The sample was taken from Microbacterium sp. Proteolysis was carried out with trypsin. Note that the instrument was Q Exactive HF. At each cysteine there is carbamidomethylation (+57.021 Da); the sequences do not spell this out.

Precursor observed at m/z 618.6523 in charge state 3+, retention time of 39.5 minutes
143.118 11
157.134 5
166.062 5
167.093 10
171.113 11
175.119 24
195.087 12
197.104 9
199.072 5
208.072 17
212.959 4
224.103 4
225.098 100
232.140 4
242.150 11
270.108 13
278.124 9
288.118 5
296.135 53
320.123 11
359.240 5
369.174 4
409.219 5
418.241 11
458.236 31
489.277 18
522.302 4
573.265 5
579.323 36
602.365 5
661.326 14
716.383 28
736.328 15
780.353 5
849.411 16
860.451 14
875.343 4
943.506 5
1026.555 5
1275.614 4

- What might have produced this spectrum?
  SHAIGLGQM(ox)NLHGYLAR 99%

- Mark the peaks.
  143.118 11 IG-CO internal
157.134 5 ?
166.062 5 ?
167.093 10 HG-CO internal
171.113 11 IG internal
175.119 24 y1
195.087 12 HG internal
197.104 9 a2
199.072 5 ?
208.072 17 ?
212.959 4 ?
224.103 4 ?
225.098 100 b2
232.140 4 ?
242.150 11 AIG internal
270.108 13 ?
278.124 9 b3-H2O
288.118 5 ?
296.135 53 b3
320.123 11 ?
359.240 5 y3
369.174 4 ?
409.219 5 b4
418.241 11 ?
458.236 31 ?
489.277 18 ?
522.302 4 y4
573.265 5 ?
579.323 36 b6
602.365 5 ?
661.326 14 ?
716.383 28 y6
736.328 15 ?
780.353 5 ?
849.411 16 ?
860.451 14 ?
875.343 4 ?
943.506 5 y8
1026.555 5 ?
1275.614 4 b12

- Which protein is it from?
  Ribonucleoside-diphosphate reductase (nrdE2, A0A4Y3QIJ3, Microbacterium testaceum), residues 470 to 486 (shared; other genes: 5).

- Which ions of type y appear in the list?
  y1, y3, y4, y6 and y8.